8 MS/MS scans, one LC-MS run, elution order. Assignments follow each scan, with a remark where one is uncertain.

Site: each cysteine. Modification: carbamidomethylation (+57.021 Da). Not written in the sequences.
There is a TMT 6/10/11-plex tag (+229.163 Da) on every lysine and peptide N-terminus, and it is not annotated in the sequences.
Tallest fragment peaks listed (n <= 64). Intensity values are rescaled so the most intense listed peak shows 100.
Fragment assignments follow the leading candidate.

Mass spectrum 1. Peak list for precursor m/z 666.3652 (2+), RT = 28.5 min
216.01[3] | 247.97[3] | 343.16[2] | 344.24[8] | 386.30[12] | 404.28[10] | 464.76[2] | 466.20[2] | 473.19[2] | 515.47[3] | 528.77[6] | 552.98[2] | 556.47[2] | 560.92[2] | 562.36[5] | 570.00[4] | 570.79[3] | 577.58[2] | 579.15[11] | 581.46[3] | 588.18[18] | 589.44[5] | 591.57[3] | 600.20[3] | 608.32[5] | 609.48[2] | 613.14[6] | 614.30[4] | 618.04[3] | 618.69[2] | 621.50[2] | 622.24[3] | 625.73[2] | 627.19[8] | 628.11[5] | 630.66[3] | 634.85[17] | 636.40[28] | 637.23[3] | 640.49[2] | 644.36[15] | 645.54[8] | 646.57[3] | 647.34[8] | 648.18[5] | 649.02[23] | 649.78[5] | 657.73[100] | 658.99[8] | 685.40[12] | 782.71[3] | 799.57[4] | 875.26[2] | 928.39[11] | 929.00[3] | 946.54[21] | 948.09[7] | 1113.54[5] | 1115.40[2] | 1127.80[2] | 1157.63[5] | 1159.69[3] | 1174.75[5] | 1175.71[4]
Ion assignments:
| m/z | ion |
|---|---|
| 404.28 | y3 +QTR |
| 647.34 | y5 +NE |
| 946.54 | y8 +GLE |
| 386.30 | b1 +R |
| 556.47 | b3 +GL |
| 685.40 | b4 +E |
| 799.57 | b5 +N |
| 1157.63 | b8 +EQT |
| 928.39 | b6 or y8-H2O |
| 657.73 | precursor-H2O^2 |
Candidates, best first:
1. RGLENEQTR, probability 75%

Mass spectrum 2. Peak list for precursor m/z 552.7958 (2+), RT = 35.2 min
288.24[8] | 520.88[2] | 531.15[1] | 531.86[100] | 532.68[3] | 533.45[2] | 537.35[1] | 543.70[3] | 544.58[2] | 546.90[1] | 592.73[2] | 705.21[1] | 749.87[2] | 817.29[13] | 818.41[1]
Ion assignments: nothing assigned
Candidates, best first: unidentified

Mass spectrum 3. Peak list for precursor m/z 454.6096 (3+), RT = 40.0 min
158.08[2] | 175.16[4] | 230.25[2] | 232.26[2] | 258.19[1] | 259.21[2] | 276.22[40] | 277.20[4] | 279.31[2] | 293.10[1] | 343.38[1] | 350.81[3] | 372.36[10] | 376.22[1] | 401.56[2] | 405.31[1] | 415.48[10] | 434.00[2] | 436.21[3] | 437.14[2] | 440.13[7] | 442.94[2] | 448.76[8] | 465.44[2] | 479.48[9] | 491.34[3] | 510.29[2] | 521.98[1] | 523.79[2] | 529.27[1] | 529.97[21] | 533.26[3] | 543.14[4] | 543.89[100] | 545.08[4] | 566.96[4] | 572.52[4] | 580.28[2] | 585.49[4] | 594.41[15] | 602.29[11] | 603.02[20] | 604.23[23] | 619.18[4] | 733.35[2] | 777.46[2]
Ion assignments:
| m/z | ion |
|---|---|
| 175.16 | y1 +R |
| 276.22 | y2 +T |
| 533.26 | y4 +QE |
| 510.29 | y6^2 +KE |
| 350.81 | b2^2 +LK |
| 415.48 | b3^2 +E |
| 479.48 | b4^2 +Q |
| 543.89 | b5^2 +E |
| 594.41 | b6^2 +T |
| 259.21 | y2-NH3 |
| 585.49 | b6-H2O^2 |
| 448.76 | precursor-H2O^3 |
Candidates, best first:
1. LKEQETR, probability 95%
Mods: only the fixed ones
Monoisotopic mass: 1360.8080 Da
Organism: Paratrimastix pyriformis

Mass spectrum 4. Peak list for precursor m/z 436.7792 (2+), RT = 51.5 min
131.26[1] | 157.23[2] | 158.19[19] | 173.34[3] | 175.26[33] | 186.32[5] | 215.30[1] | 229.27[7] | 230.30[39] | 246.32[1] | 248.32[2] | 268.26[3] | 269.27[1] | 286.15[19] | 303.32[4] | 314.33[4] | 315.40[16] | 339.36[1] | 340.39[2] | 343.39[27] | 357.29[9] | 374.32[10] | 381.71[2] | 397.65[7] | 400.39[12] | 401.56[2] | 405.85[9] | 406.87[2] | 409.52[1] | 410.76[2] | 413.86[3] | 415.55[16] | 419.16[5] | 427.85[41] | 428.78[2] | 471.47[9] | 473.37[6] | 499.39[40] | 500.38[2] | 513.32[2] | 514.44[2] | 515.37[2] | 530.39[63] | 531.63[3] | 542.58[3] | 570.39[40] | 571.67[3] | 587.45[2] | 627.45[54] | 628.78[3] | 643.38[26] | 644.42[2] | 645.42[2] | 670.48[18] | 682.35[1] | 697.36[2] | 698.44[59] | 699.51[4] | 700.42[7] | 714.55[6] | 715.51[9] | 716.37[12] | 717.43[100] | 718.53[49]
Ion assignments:
| m/z | ion |
|---|---|
| 175.26 | y1 +R |
| 303.32 | y3 +GA |
| 374.32 | y4 +A |
| 473.37 | y5 +V |
| 530.39 | y6 +G |
| 343.39 | b1 +L |
| 400.39 | b2 +G |
| 499.39 | b3 +V |
| 570.39 | b4 +A |
| 627.45 | b5 +G |
| 698.44 | b6 +A |
| 157.23 | y1-H2O |
| 158.19 | y1-NH3 |
| 229.27 | y2-NH3 |
| 286.15 | y3-NH3 |
| 357.29 | y4-NH3 |
| 513.32 | y6-NH3 |
| 315.40 | a1 |
| 471.47 | a3 |
| 670.48 | a6 |
| 427.85 | precursor-H2O^2 |
| 401.56 | b2 13C |
| 500.38 | b3 13C |
| 699.51 | b6 13C |
Candidates, best first:
1. LGVAGAR, probability 90%
Mods: only the fixed ones
Monoisotopic mass: 871.5442 Da

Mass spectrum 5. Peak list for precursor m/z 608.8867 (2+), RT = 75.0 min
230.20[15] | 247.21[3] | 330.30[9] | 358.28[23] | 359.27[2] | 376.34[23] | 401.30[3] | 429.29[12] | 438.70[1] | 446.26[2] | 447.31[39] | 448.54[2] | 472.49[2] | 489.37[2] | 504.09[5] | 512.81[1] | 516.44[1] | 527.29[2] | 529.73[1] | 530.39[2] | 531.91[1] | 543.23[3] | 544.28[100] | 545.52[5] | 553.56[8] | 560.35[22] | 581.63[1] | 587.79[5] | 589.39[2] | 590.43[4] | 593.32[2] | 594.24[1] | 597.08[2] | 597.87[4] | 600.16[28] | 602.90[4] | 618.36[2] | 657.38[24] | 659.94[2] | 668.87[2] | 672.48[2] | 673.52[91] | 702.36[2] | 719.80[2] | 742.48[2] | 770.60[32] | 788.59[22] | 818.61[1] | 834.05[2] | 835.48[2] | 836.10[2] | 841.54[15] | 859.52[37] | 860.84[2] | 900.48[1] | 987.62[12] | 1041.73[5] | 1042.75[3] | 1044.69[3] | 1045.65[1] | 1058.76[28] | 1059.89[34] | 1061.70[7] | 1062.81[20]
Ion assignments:
| m/z | ion |
|---|---|
| 376.34 | y1 +K |
| 447.31 | y2 +A |
| 560.35 | y3 +L |
| 673.52 | y4 +I |
| 859.52 | y6 +GE |
| 358.28 | b1 +Q |
| 544.28 | b3 +GE |
| 657.38 | b4 +I |
| 770.60 | b5 +L |
| 841.54 | b6 +A |
| 429.29 | y2-H2O |
| 330.30 | a1 |
| 742.48 | a5 |
| 600.16 | precursor-H2O^2 |
Candidates, best first:
1. QGEILAK, probability 95%
Mods: only the fixed ones
Monoisotopic mass: 1215.7593 Da
Organism: Paratrimastix pyriformis

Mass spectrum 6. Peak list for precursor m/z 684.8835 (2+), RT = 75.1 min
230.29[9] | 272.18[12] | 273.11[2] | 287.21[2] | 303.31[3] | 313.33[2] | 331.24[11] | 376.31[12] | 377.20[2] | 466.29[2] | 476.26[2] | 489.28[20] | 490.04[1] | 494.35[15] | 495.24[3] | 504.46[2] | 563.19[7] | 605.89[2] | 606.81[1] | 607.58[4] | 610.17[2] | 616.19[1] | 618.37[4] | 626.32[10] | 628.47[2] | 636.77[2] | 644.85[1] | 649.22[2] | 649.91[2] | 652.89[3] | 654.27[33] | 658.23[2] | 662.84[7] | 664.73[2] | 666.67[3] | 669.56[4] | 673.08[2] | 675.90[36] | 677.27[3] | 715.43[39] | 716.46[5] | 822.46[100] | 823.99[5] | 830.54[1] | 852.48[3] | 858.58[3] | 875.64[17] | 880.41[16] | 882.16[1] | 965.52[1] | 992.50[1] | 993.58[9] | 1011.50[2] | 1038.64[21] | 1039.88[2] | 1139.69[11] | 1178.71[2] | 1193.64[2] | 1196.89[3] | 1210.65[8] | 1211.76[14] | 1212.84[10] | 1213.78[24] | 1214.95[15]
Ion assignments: nothing assigned
Candidates, best first: unknown

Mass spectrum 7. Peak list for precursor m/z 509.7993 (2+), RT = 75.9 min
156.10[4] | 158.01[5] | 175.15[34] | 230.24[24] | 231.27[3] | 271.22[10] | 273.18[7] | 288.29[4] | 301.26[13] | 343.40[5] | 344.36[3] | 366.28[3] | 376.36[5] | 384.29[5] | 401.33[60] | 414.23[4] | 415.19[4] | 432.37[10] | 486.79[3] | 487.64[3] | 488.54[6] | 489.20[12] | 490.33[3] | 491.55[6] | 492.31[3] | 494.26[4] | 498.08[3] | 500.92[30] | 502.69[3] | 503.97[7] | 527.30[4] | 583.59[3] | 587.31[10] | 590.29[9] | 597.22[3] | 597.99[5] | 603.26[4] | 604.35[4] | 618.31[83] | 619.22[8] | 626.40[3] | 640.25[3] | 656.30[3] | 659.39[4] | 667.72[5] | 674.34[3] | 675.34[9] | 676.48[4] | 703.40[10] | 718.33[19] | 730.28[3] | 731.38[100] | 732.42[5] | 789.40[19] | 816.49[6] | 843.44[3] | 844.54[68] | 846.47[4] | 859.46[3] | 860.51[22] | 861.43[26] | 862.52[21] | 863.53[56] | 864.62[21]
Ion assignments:
| m/z | ion |
|---|---|
| 175.15 | y1 +R |
| 288.29 | y2 +I |
| 401.33 | y3 +L |
| 587.31 | y5 +GE |
| 718.33 | y6 +M |
| 301.26 | b1 +A |
| 432.37 | b2 +M |
| 489.20 | b3 +G |
| 618.31 | b4 +E |
| 731.38 | b5 +L |
| 844.54 | b6 +I |
| 271.22 | y2-NH3 |
| 384.29 | y3-NH3 |
| 414.23 | b2-H2O |
| 273.18 | a1 |
| 590.29 | a4 |
| 703.40 | a5 |
| 816.49 | a6 |
| 500.92 | precursor-H2O^2 |
| 490.33 | b3 13C |
| 619.22 | b4 13C |
| 732.42 | b5 13C |
Candidates, best first:
1. AMGELIR, probability 95%
Mods: only the fixed ones
Monoisotopic mass: 1017.5844 Da
Organism: Paratrimastix pyriformis

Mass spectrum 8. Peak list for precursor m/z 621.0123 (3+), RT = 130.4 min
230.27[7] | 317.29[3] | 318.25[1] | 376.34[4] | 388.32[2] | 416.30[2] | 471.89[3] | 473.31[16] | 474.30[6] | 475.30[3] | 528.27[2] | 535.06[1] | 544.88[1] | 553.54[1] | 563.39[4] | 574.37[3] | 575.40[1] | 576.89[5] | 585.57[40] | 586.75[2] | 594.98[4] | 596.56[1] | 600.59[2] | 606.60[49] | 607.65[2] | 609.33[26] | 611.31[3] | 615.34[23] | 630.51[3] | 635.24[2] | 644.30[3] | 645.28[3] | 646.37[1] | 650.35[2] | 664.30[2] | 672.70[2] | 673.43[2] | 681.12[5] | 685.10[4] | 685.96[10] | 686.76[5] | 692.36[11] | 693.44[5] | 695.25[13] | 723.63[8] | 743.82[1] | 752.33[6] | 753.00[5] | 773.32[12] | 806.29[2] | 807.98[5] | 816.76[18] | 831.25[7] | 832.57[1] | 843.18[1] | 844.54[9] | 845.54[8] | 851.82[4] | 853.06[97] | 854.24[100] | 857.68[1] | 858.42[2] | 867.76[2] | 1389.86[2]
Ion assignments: nothing assigned
Candidates, best first: no peptide assigned

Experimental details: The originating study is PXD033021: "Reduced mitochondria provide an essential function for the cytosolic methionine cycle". The sample analysed here came from Paratrimastix pyriformis. The sample: material: cells; tmt channels: differential centrifugation subcellular fractions (LOPIT). Proteins were subjected to digestion with trypsin. Spectra were acquired by CID fragmentation; the instrument was Orbitrap Fusion. Fragments were measured at unit resolution, so match them within 0.5 m/z.